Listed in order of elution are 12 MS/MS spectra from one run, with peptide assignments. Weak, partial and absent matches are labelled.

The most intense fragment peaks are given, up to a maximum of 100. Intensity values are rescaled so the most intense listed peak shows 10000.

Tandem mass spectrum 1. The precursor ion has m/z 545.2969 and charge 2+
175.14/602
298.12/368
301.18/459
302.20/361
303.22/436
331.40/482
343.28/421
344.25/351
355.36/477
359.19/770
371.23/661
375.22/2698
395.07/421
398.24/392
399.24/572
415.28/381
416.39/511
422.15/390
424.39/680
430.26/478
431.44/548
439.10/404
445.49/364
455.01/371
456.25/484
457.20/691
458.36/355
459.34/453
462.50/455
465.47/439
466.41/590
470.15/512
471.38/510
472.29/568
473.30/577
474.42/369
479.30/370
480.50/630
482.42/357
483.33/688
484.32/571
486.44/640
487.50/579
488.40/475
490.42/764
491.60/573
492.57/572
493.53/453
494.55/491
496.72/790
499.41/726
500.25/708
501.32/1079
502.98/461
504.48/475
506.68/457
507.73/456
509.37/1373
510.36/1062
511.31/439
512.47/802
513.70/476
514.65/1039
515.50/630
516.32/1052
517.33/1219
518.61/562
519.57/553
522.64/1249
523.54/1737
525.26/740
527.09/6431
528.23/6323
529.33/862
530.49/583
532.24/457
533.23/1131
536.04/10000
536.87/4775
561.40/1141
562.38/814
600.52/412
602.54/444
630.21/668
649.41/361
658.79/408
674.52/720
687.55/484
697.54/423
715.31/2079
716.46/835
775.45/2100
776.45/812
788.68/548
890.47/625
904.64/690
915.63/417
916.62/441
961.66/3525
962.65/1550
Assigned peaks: {"y1": 175.14, "b3-NH3": 298.12, "y3": 375.22, "b4-H2O": 398.24, "b4-NH3": 399.24, "y4": 490.42, "a5": 501.32, "parent-H2O++": 536.04, "y5": 561.40, "b7": 715.31, "b7 13C": 716.46, "y7": 775.45, "y7 13C": 776.45, "b9": 915.63, "y9": 961.66, "y9 13C": 962.65}
Proposed sequence: KGETLADTVR (0.99)
Modified residues: none; Organism: Haloferax volcanii; Neutral mass: 1088.579 Da; Order not fixed by the main ion series: G2-E3, T4-L5, T8-V9

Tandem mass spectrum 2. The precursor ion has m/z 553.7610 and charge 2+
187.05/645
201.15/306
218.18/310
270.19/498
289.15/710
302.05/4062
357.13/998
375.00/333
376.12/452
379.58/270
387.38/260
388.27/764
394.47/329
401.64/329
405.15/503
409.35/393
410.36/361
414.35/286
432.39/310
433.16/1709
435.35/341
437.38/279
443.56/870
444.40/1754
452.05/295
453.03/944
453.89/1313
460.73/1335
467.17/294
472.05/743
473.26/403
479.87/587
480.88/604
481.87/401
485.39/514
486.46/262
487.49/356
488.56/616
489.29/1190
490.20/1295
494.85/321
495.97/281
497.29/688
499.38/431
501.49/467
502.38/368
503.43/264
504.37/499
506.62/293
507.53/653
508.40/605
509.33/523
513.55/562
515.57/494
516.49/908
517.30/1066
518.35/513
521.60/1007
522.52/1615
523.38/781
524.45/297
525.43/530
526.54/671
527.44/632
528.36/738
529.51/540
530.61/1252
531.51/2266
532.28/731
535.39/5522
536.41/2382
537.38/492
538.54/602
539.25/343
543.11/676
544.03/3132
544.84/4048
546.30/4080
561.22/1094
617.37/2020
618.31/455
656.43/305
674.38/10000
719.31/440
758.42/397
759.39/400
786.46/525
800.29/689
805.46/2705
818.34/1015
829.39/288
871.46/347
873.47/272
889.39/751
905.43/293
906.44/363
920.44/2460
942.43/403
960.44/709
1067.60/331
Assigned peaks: {"b2": 187.05, "y2-NH3": 201.15, "y2": 218.18, "y3": 289.15, "b3": 302.05, "y4": 388.27, "a4": 405.15, "b4": 433.16, "y10++": 460.73, "y5": 489.29, "b5": 490.20, "y6-H2O": 528.36, "b6-H2O": 543.11, "parent-H2O++": 544.84, "y6": 546.30, "b6": 561.22, "y7": 617.37, "y8-H2O": 656.43, "y8": 674.38, "b8": 719.31, "b9-H2O": 800.29, "y9": 805.46, "b9": 818.34, "b10-H2O": 871.46, "b10": 889.39, "y10": 920.44, "b11-H2O": 942.43, "b11": 960.44}
Proposed sequence: DADMGAGTVAAK (0.99)
Modified residues: none; Neutral mass: 1105.507 Da; Order not fixed by the main ion series: D1-A2

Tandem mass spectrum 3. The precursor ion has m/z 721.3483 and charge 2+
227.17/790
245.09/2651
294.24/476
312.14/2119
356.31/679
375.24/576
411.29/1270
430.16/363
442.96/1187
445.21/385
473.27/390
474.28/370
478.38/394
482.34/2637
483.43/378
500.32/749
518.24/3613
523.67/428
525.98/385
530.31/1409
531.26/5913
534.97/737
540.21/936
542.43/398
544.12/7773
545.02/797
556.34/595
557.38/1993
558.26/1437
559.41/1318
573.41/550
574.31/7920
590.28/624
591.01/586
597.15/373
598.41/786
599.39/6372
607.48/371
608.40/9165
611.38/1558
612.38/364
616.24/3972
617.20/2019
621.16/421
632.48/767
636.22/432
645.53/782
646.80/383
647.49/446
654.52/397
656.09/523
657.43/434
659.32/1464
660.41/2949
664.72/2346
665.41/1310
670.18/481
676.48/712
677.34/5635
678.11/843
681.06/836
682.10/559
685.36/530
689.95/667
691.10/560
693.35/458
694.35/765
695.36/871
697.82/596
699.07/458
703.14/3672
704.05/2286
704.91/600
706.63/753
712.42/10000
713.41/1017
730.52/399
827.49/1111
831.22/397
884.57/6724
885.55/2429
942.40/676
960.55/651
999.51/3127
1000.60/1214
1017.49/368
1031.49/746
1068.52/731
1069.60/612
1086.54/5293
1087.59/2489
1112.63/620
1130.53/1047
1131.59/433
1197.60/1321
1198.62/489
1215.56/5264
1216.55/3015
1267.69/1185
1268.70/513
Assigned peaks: {"b2": 227.17, "y2-H2O": 294.24, "y2": 312.14, "b3": 356.31, "y3": 411.29, "y8++": 442.96, "y4": 482.34, "y4 13C": 483.43, "y9++": 500.32, "a5": 530.31, "b5-H2O": 540.21, "y10++": 544.12, "y11++": 608.40, "y5": 611.38, "y5 13C": 612.38, "y6-H2O": 694.35, "y6-NH3": 695.36, "b7": 730.52, "y7": 827.49, "y8": 884.57, "y8 13C": 885.55, "b9-H2O": 942.40, "b9": 960.55, "y9": 999.51, "y9 13C": 1000.60, "b10": 1031.49, "y10-H2O": 1068.52, "y10": 1086.54, "y10 13C": 1087.59, "b11-H2O": 1112.63, "b11": 1130.53, "b11 13C": 1131.59, "y11-H2O": 1197.60, "y11": 1215.56, "y11 13C": 1216.55, "b12": 1267.69, "b12 13C": 1268.70}
Proposed sequence: LIESDGDTEAVHR (0.99)
Modified residues: none; Neutral mass: 1440.682 Da; Order not fixed by the main ion series: none

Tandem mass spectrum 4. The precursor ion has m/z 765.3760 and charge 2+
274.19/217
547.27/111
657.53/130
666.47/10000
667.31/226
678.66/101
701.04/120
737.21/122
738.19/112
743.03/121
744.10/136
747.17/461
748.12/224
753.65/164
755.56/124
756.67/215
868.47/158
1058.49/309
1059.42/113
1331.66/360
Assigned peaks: {"y2": 274.19, "y5": 547.27, "y13++": 666.47, "parent-H2O++": 756.67, "b9": 868.47, "y13": 1331.66}
Proposed sequence: VVPGSDEAIDSADVR (0.90)
Modified residues: none; Organism: Haloferax volcanii; Neutral mass: 1528.737 Da; Order not fixed by the main ion series: P3-I9, S11-D13, V14-R15

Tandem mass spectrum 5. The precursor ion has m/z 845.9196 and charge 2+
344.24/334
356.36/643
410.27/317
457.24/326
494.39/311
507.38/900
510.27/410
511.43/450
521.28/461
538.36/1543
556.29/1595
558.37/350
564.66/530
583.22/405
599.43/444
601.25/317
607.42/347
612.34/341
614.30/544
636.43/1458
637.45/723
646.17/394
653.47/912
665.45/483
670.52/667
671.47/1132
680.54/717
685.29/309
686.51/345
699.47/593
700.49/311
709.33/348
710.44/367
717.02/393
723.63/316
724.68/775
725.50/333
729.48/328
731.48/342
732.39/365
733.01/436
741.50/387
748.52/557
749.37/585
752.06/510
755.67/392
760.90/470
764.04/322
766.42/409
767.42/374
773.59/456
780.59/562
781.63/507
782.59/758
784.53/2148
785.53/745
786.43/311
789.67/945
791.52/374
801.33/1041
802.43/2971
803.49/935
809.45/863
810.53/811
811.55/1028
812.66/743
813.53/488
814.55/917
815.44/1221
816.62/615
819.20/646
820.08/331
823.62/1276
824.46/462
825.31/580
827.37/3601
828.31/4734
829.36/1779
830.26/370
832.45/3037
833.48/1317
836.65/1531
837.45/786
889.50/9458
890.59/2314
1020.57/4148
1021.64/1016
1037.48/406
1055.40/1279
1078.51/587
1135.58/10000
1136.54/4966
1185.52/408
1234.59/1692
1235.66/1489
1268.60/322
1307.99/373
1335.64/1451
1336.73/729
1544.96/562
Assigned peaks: {"b4": 356.36, "b5": 457.24, "y5": 507.38, "b6-H2O": 538.36, "b6": 556.29, "y6": 636.43, "y6 13C": 637.45, "b7-H2O": 653.47, "b7": 671.47, "y14++": 732.39, "y15++": 760.90, "b8-H2O": 784.53, "y16++": 789.67, "b8": 802.43, "b8 13C": 803.49, "y8-H2O": 814.55, "y8-NH3": 815.44, "y8-NH3 13C": 816.62, "y8": 832.45, "y8 13C": 833.48, "y9": 889.50, "y9 13C": 890.59, "y10": 1020.57, "y10 13C": 1021.64, "b11-H2O": 1037.48, "y11": 1135.58, "y11 13C": 1136.54, "y12": 1234.59, "y12 13C": 1235.66, "y13": 1335.64, "y13 13C": 1336.73}
Proposed sequence: LGGQTVDMGPVESSSVK (0.99)
Modified residues: none; Organism: Haloferax volcanii; Neutral mass: 1689.825 Da; Order not fixed by the main ion series: P10-V11, S13-K17

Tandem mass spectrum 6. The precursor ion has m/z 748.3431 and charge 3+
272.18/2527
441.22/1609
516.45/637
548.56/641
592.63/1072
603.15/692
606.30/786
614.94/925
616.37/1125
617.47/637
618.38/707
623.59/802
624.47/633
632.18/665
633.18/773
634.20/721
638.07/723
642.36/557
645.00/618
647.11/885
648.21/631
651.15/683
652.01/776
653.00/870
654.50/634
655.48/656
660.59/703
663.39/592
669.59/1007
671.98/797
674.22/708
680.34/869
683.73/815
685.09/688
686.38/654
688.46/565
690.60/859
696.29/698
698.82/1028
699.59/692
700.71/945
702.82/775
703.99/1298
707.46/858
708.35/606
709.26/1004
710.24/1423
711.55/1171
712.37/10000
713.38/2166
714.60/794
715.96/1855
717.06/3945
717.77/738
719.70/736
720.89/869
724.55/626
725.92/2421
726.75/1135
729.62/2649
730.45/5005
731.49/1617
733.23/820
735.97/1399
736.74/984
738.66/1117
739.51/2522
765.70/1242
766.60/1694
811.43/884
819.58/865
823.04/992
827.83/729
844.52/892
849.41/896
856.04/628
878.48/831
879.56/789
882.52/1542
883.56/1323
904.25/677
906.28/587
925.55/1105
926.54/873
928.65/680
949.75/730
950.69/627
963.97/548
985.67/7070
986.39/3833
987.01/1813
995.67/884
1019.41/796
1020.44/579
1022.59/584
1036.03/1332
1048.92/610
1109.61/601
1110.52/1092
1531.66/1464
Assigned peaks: {"y2": 272.18, "y4": 516.45, "b6": 663.39, "y12++": 669.59, "y6": 712.37, "y6 13C": 713.38, "b13++": 717.06, "b14++": 766.60, "y7": 811.43, "y8": 882.52, "b8": 906.28, "b18++": 986.39, "y9": 995.67, "b14": 1531.66}
Proposed sequence: MDDDGEQDDKVIAVPVEDPR (0.99)
Modified residues: none; Organism: Haloferax volcanii; Neutral mass: 2242.007 Da; Order not fixed by the main ion series: M1-E6, Q7-D8, D9-V11, P15-V16, E17-D18, P19-R20

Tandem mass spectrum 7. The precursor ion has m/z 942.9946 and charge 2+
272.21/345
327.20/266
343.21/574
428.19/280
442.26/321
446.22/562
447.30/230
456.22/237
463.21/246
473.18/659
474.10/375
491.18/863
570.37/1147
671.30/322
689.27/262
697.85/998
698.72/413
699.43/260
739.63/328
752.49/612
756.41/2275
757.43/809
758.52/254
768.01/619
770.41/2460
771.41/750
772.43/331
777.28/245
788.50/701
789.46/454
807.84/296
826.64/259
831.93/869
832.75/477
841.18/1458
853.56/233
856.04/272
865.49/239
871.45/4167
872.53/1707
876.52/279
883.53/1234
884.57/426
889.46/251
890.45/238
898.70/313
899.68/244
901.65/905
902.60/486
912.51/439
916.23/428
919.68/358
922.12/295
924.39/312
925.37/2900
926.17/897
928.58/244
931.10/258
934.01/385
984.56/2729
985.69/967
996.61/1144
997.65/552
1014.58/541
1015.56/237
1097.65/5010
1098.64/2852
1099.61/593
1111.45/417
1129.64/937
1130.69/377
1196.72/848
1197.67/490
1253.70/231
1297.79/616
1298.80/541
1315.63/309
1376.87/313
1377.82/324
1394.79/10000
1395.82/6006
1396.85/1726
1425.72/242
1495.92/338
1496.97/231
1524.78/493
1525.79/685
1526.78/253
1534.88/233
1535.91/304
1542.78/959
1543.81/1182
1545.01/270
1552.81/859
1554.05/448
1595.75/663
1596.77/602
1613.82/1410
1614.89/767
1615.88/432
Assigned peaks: {"y2": 272.21, "y3": 343.21, "y4": 442.26, "a5": 463.21, "b5-H2O": 473.18, "b5": 491.18, "y5": 570.37, "b7-H2O": 671.30, "b7": 689.27, "y13++": 697.85, "y6": 699.43, "y7": 756.41, "y7 13C": 757.43, "b8-H2O": 770.41, "b8": 788.50, "b8 13C": 789.46, "y16-H2O++": 831.93, "y16++": 841.18, "y8": 871.45, "y8 13C": 872.53, "b9-H2O": 883.53, "b9": 901.65, "b9 13C": 902.60, "parent-H2O++": 934.01, "y9": 984.56, "y9 13C": 985.69, "b10-H2O": 996.61, "b10": 1014.58, "b10 13C": 1015.56, "y10": 1097.65, "y10 13C": 1098.64, "b11": 1129.64, "b11 13C": 1130.69, "y11": 1196.72, "y11 13C": 1197.67, "b13": 1315.63, "y13-H2O": 1376.87, "y13-NH3": 1377.82, "y13": 1394.79, "y13 13C": 1395.82, "b14-H2O": 1425.72, "y14": 1495.92, "y14 13C": 1496.97, "b15-H2O": 1524.78, "b15-NH3": 1525.79, "b15-NH3 13C": 1526.78, "y15-H2O": 1534.88, "y15-NH3": 1535.91, "b15": 1542.78, "y15": 1552.81, "b16-H2O": 1595.75, "b16": 1613.82, "b16 13C": 1614.89}
Proposed sequence: GFQGTPTVLIDGEQVAPR (0.99)
Modified residues: none; Organism: Haloferax volcanii; Neutral mass: 1883.975 Da; Order not fixed by the main ion series: G1-F2, P6-T7, P17-R18

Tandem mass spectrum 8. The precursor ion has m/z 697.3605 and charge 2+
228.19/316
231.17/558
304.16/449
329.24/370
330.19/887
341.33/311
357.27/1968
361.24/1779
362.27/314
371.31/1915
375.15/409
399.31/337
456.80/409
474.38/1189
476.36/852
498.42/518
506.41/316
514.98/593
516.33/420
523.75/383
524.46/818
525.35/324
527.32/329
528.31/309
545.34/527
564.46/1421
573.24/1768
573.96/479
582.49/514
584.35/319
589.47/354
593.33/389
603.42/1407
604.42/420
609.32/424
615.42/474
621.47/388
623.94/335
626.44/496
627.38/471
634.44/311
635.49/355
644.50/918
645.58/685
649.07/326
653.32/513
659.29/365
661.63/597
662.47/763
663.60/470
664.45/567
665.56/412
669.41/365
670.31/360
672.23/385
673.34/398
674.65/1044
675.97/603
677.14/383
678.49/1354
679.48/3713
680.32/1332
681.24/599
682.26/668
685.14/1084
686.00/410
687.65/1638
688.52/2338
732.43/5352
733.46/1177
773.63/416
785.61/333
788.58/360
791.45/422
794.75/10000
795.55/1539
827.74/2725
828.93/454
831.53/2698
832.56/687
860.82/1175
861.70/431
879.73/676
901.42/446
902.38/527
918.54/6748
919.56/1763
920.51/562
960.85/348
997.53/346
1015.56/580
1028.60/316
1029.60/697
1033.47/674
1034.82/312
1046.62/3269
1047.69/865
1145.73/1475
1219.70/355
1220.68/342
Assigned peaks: {"b2-H2O": 231.17, "b3-H2O": 330.19, "y2": 361.24, "y2 13C": 362.27, "y3": 474.38, "b4": 476.36, "b5-H2O": 545.34, "y9-H2O++": 564.46, "y4": 603.42, "y4 13C": 604.42, "a6": 634.44, "b6-H2O": 644.50, "b6": 662.47, "parent-H2O++": 688.52, "y5": 732.43, "y5 13C": 733.46, "b7": 791.45, "y6": 831.53, "y6 13C": 832.56, "y7": 918.54, "y7 13C": 919.56, "b9-H2O": 1015.56, "y8-H2O": 1028.60, "y8-NH3": 1029.60, "y8": 1046.62, "y8 13C": 1047.69, "y9": 1145.73, "b10": 1219.70, "b10 13C": 1220.68}
Proposed sequence: FTVQSVEEIWR (0.99)
Modified residues: none; Organism: Haloferax volcanii; Neutral mass: 1392.706 Da; Order not fixed by the main ion series: F1-T2

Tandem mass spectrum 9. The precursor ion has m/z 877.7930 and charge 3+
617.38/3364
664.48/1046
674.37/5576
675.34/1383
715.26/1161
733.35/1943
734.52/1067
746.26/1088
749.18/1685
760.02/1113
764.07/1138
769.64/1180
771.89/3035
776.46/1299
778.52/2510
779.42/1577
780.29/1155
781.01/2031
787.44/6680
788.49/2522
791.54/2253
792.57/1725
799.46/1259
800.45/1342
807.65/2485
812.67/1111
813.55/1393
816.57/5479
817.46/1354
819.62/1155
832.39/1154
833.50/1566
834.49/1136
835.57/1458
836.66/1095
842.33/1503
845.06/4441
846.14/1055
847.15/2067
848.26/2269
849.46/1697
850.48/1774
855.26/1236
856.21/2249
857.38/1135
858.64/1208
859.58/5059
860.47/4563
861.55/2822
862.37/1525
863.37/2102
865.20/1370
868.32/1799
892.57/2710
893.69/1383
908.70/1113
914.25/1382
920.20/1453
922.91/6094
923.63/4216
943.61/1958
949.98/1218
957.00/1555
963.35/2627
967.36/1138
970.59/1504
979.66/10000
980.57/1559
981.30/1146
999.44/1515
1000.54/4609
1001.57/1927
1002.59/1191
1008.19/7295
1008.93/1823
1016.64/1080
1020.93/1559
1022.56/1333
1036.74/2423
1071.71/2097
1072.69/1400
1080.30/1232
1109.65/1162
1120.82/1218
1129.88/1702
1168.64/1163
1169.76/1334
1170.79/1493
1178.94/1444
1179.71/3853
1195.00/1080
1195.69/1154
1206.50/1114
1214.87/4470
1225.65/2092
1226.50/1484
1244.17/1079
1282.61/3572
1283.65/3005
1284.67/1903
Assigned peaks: {"y7": 617.38, "y8": 674.37, "y8 13C": 675.34, "b6": 733.35, "b6 13C": 734.52, "y17++": 771.89, "b14++": 781.01, "y9": 787.44, "y9 13C": 788.49, "b15++": 816.57, "b16++": 845.06, "b18++": 922.91, "y11": 943.61, "y21++": 949.98, "b19++": 979.66, "y12": 1000.54, "y12 13C": 1001.57, "b20++": 1008.19, "b21++": 1036.74, "b22++": 1080.30, "b25++": 1214.87}
Proposed sequence: SFDINRPGTTWDGLAGGVIGGSVVAGK (0.99)
Modified residues: none; Organism: Haloferax volcanii; Neutral mass: 2630.357 Da; Order not fixed by the main ion series: S1-R6, P7-T10, W11-L14, G17-V18, V23-A25, G26-K27

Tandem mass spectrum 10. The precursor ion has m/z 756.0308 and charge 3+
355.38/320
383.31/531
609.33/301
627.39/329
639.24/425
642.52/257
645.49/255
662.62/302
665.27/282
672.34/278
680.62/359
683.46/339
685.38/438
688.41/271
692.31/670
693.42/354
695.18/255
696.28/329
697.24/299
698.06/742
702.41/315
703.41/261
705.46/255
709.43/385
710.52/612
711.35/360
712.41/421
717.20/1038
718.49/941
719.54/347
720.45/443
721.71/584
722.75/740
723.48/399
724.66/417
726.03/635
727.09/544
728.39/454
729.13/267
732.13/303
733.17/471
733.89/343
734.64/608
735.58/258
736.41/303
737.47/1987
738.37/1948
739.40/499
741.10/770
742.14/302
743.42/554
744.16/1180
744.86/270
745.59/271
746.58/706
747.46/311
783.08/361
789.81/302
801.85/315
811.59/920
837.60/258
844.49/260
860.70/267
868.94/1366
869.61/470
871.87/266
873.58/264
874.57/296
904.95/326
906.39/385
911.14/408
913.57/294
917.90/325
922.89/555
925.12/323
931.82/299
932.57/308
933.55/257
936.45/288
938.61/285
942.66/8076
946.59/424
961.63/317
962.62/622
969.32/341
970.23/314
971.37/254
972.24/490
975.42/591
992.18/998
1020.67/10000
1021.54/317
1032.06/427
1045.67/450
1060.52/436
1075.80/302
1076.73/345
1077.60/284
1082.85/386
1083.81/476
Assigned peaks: {"b6": 645.49, "b7": 702.41, "y20+++": 718.49, "y15++": 811.59, "y16++ or b17-H2O++": 868.94, "y8": 932.57, "y17++ or b18++": 942.66, "y18++": 992.18, "y19++": 1020.67}
Proposed sequence: LLGVFDGAVADFEGESFEAHR (0.50); or LIGVFDGAVADFEGESFEAHR (0.50)
Leucine and isoleucine cannot be told apart here.
Neutral mass: 2265.071 Da

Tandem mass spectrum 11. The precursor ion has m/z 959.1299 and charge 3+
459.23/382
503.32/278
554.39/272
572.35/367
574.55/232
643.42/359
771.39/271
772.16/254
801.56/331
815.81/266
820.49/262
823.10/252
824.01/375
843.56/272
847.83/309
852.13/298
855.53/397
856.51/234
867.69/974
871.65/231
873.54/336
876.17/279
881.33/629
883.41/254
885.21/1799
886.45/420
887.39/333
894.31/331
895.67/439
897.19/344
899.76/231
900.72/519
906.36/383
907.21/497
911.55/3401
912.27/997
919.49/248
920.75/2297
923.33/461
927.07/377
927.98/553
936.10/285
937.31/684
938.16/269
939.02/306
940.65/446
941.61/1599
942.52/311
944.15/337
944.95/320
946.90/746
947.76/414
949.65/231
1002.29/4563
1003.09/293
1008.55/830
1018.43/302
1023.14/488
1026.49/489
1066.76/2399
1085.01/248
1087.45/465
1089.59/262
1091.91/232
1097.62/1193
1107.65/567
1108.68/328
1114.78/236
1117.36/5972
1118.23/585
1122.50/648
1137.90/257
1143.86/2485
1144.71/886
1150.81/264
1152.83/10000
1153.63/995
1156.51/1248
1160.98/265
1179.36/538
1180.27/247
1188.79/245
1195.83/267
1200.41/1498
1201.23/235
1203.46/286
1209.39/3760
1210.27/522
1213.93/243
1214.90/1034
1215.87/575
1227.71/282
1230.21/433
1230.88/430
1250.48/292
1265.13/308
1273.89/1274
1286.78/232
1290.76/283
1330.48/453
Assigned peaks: {"b4": 459.23, "b5": 572.35, "b6": 643.42, "b8": 873.54, "y14++": 885.21, "y15-H2O++": 911.55, "y15++": 920.75, "y16++": 1002.29, "a9": 1008.55, "y17++": 1066.76, "y8": 1097.62, "b10": 1107.65, "b10 13C": 1108.68, "y18++": 1117.36, "y19++": 1152.83, "y20-H2O++ or y20-NH3++": 1200.41, "y20++": 1209.39, "y21++": 1273.89}
Proposed sequence: TDLEIATEYANLADEELREEFFTR (0.99)
Modified residues: none; Neutral mass: 2874.368 Da; Order not fixed by the main ion series: T1-L3, N11-E16, L17-R24

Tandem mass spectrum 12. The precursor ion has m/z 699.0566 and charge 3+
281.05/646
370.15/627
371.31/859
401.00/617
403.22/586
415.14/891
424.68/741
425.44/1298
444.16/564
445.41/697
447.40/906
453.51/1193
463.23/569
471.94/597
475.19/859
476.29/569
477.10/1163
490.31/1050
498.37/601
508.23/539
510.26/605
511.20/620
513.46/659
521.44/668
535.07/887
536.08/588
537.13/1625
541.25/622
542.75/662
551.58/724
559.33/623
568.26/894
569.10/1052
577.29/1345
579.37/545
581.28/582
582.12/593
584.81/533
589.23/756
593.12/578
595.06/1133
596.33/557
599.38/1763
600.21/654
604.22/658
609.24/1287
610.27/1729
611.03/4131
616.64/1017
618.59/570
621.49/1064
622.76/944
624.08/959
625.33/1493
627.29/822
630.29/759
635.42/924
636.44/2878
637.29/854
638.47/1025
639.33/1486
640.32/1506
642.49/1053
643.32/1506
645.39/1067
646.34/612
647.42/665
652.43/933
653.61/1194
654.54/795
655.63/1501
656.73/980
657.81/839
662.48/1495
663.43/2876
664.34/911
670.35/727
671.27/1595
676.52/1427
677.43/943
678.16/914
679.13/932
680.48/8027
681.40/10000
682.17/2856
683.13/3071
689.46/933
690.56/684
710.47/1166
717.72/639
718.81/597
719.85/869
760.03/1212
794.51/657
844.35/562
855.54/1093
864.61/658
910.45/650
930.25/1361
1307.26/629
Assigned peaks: {"y4": 490.31, "y5": 577.29, "b6": 609.24, "y11++": 616.64, "b7-H2O": 662.48, "y6": 676.52, "b7": 680.48, "b14++": 710.47, "b15++": 760.03, "b9": 864.61}
Proposed sequence: VAPVIEAIADLDVLVSVDTR (0.90)
Modified residues: none; Organism: Haloferax volcanii; Neutral mass: 2094.148 Da; Order not fixed by the main ion series: V1-E6, I8-A9, D10-L14, V17-R20

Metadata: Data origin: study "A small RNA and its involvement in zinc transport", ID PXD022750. The sample is from Haloferax volcanii. Sample conditions: strain: H66; genotype: wild type; material: cells; extract: cytosolic fraction; medium: Hv-Ca medium with uracil; time: exponential phase (OD650 0.6-0.74). The peptides come from proteins digested with trypsin. The peptide ions were fragmented by CID; the mass spectrometer was LTQ Orbitrap Velos. Expect fragment mass errors of up to 0.5 m/z.